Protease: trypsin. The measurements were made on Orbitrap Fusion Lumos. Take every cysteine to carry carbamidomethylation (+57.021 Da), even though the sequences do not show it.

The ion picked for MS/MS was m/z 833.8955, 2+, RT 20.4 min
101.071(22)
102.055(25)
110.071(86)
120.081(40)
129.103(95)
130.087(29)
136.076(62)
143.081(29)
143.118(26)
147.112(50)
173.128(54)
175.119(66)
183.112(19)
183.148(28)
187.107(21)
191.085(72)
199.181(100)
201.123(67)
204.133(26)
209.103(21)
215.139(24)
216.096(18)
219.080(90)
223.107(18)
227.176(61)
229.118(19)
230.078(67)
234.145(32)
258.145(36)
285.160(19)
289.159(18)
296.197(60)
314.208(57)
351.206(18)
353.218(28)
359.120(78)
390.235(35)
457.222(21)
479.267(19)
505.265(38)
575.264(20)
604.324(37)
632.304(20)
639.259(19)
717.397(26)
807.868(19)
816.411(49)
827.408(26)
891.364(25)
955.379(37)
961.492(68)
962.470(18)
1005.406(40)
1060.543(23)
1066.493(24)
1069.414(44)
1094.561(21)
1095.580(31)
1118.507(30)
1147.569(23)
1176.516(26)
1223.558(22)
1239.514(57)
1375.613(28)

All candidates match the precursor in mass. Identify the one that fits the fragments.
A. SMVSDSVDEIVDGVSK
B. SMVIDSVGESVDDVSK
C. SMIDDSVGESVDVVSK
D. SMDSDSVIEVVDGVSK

Option: A; peptide: SMVSDSVDEIVDGVSK.

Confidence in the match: very strong, 99%
Ions assigned: y1 147.112; y2 234.145; y4 390.235; y5 505.265; y6 604.324; y9 961.492; y10 1060.543; y11 1147.569; b2 219.080; y1-H2O 129.103; y1-NH3 130.087; a2 191.085; E immonium 102.055